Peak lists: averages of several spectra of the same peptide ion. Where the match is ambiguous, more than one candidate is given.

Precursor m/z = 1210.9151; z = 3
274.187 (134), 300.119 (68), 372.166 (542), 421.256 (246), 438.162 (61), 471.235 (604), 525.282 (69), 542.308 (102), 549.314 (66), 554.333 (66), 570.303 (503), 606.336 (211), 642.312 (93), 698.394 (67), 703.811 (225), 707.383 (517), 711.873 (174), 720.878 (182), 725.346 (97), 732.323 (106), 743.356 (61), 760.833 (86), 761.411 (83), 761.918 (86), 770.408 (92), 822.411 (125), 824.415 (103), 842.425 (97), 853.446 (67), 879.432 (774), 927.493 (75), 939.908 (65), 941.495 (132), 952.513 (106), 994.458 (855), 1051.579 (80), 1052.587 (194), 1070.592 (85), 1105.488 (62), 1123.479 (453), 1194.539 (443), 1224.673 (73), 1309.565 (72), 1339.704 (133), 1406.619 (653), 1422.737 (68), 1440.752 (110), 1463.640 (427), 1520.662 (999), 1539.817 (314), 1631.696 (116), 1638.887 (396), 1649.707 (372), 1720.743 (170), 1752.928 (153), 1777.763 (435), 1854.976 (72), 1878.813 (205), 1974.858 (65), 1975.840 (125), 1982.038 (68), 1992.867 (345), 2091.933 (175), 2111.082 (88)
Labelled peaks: 274.187 y2, 421.256 y3, 549.314 y4, 606.336 y5, 707.383 y6, 822.411 y7, 879.432 y8, 994.458 y9, 1194.539 y11, 1309.565 y12, 1406.619 y13, 703.811 y13++, 1463.640 y14, 732.323 y14++, 1520.662 y15, 760.833 y15++, 1649.707 y16, 1720.743 y17, 1777.763 y18, 1878.813 y19, 939.908 y19++, 1992.867 y20, 2091.933 y21, 372.166 b3, 471.235 b4, 570.303 b5, 698.394 b6, 1052.587 b10, 1224.673 b12, 1339.704 b13, 1440.752 b14, 720.878 b14++, 1539.817 b15, 770.408 b15++, 1638.887 b16, 1752.928 b17, 927.493 b18++, 1982.038 b20, 2111.082 b21, 1105.488 y10-H2O, 1631.696 y16-H2O, 1974.858 y20-H2O, 1975.840 y20-NH3, 1422.737 b14-H2O, 711.873 b14-H2O++, 761.411 b15-H2O++, 542.308 a5, 761.918 b15-H2O++ 13C
Potential peptides: {"GWQVVKPGTVATDTVVNTGAEGGPDAEN[Deamidated]GDTGQFVR": "firm, 99%"}
Modifications: deamidation on N28
Formula: C155H240N44O57
Cleavages seen: 27 of 35
Protein: Antigen 43 (flu, P39180)
Location: 173-208
Organism: Escherichia coli

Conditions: The sample was obtained from Escherichia coli. MS2 fragmentation method: HCD.